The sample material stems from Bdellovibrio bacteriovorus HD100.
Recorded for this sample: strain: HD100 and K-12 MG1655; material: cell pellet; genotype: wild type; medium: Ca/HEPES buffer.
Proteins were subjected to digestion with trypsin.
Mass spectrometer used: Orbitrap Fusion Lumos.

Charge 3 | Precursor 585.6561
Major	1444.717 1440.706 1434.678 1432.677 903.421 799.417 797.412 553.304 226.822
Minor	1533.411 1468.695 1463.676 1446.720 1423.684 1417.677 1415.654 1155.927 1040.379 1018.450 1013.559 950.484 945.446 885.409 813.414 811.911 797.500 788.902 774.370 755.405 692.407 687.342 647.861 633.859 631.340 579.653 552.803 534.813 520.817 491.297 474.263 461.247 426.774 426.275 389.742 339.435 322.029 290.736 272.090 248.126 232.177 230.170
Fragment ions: 461.247 [y4], 687.342 [y6 +PE], 774.370 [y7 +S], 903.421 [y8 +E], 1018.450 [y9 +D], 426.774 [b2++ +[TMTpro]-K[TMTpro]D], 491.297 [b3++ +E], 534.813 [b4++ +S], 647.861 [b6++ +PE], 755.405 [b8++ +SQ], 885.409 [y8-H2O], 579.653 [precursor-H2O+++]
Peptide matches:
- [TMTpro]-K[TMTpro]DESPESQAR (prob. 99%)
PTMs: a TMTpro tag on the N-terminus and a TMTpro tag on K1
Chemical formula: C61[13C]14H125N17[15N]4O26
Mass error: +0.5 ppm
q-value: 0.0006
Protein's organism: Bdellovibrio bacteriovorus
Measured neutral mass: 1753.946 Da